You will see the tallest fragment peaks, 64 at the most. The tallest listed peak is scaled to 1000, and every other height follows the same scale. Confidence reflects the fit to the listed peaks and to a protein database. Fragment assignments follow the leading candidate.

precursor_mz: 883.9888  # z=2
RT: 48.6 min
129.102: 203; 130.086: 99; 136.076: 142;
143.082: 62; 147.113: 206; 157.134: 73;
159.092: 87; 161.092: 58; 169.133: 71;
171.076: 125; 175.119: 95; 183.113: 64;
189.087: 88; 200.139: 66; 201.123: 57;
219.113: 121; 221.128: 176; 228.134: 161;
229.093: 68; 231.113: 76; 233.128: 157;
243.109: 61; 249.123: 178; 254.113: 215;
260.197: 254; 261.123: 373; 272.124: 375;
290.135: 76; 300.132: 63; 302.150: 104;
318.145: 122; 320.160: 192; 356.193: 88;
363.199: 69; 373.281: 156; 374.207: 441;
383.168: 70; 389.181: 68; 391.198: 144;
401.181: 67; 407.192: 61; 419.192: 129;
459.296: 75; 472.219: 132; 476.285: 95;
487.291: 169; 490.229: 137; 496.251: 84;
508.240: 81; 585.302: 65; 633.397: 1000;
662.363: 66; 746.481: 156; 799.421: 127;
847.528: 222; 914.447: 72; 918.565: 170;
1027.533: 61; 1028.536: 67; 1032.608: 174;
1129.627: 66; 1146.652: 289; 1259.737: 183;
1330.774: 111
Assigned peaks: 633.397: y5, 374.207: internal LPY, 272.124: b3-H2O, 261.123: internal PY, 1146.652: y10, 260.197: y2, 847.528: y7, 147.113: y1, 129.102: y1-H2O, 320.160: internal TFA, 1259.737: y11, 249.123: internal TF, 221.128: internal TF-CO, 1032.608: y9, 918.565: y8, 487.291: internal LPYI, 233.128: internal PY-CO, 373.281: y3, 746.481: y6, 136.076: immonium Y, 490.229: b5-H2O, 419.192: b4-H2O, 171.076: b2-H2O, 219.113: internal FA, 1330.774: y12, 302.150: internal TFA-H2O, 130.086: y1-NH3, 189.087: b2, 508.240: b5, 290.135: b3, 231.113: internal TF-H2O, 229.093: internal NN, 1129.627: y10-NH3, 300.132: internal NNA, 407.192: internal STFA, 161.092: a2
Likeliest peptide: TSTFALNNATLPYIIK
ID confidence: 0.99
Elemental formula: C82H131N19O24
Bond coverage: 13 of 15
Taxon: Aliivibrio salmonicida
Neutral mass: 1765.963 Da
Order taken from the database: T1-S2, P12-Y13
Looks chimeric with: LNQFQEEWGGNSEVIDHWLSTR/3 at m/z 882.42, with 175.119: y1, 228.134: b2, 356.193: b3, 363.199: y3, 476.285: y4, 662.363: y5, 799.421: y6, 914.447: y7, 1027.533: y8

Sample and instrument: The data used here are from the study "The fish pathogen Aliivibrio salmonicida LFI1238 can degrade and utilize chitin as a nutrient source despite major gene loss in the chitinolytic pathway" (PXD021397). The biological material was derived from Aliivibrio salmonicida LFI1238. Conditions of this sample: strain: LFI1238; medium: minimal medium with 1% beta-chitin as sole carbon source; time: mid-exponential phase. Proteins were subjected to digestion with trypsin. The fragmentation method was HCD, and the measurements were made on Q Exactive.